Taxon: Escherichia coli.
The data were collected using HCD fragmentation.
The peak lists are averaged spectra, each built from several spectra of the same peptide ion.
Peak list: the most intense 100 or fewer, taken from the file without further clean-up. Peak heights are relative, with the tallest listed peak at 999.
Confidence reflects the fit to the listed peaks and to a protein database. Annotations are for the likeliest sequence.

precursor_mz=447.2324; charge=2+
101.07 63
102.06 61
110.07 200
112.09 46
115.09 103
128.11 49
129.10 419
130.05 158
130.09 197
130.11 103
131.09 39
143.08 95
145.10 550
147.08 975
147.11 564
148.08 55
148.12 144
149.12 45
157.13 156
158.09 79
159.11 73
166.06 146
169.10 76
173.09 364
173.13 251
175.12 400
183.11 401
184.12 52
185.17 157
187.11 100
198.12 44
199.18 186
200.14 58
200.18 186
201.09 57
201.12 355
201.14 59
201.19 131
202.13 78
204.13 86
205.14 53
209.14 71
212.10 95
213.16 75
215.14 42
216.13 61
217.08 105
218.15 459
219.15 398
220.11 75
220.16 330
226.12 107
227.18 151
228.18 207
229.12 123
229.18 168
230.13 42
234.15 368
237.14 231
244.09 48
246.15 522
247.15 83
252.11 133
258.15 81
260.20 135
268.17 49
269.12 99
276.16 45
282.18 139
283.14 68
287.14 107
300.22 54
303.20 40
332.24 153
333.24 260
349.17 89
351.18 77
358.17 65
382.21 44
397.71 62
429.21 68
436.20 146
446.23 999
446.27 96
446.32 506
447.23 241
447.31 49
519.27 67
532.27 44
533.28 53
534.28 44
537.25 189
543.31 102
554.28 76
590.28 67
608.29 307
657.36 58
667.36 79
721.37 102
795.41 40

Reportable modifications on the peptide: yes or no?
No, nothing to report.

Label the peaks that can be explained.
147.11 [y1], 234.15 [y2], 349.17 [y3], 436.20 [y4], 537.25 [y5], 608.29 [y6], 721.37 [y7], 173.09 [b2], 129.10 [y1-H2O], 130.09 [y1-NH3], 216.13 [y2-H2O], 590.28 [y6-H2O], 268.17 [b3-H2O], 145.10 [a2], 447.23 [parent++], 130.11 [y1-H2O isotope], 131.09 [y1-NH3 isotope], 148.12 [y1 isotope], 149.12 [y1 2nd isotope]

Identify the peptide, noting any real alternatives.
TAIATSDSK (almost certain)

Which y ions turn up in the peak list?
y1, y2, y3, y4, y5, y6 and y7.

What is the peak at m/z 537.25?
Peak m/z 537.25 -> y5: the last 5 residues (TSDSK), charge 1+.

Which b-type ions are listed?
b2.

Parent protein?
Flagellar hook-associated protein 2 (fliD, P24216), residues 119 to 127.